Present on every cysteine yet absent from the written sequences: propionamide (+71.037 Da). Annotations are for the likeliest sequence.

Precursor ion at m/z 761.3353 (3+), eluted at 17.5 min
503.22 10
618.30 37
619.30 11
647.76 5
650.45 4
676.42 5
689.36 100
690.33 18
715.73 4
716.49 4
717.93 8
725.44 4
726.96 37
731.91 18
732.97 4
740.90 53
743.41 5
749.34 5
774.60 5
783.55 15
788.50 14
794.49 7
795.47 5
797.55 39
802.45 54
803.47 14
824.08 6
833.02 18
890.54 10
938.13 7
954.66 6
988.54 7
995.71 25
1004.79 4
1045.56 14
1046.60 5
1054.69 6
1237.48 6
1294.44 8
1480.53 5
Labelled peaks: 503.22 y4; 618.30 y5; 689.36 y6; 802.45 y7; 988.54 y8; 1045.56 y9; 938.13 y16^2; 995.71 y17^2; 749.34 b6; 1237.48 b10; 1294.44 b11; 647.76 b11^2; 1480.53 b12; 740.90 b12^2; 797.55 b13^2; 833.02 b14^2; 890.54 b15^2; 954.66 b16^2; 1004.79 b17^2; 1054.69 b18^2; 731.91 b12-H2O^2; 788.50 b13-H2O^2; 690.33 y6+i; 803.47 y7+i; 1046.60 y9+i
Peptide call: YEDGFHQCDAGWLADQTVR
Chance of being right: 99%
Mass error: -0.8 ppm
Bonds covered: 12 of 18
Protein match: Aggrecan core protein (ACAN, P16112)
Protein positions: 192-210
Neutral mass: 2280.984 Da
Termini: one end was not made by the enzyme
Order taken from the database: Y1-E2, G4-H6, Q7-A10

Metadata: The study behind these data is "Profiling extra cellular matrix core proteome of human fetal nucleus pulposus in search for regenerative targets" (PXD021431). Sample from Homo sapiens. Experimental condition: material: nucleus pulposus tissue; extract: total protein (RIPA and 2% SDS), SDS-PAGE pre-fractionated. Digestion of the proteins employed trypsin. Setup: LTQ Orbitrap Velos, CID. MS2 resolution: low (0.5 m/z tolerance).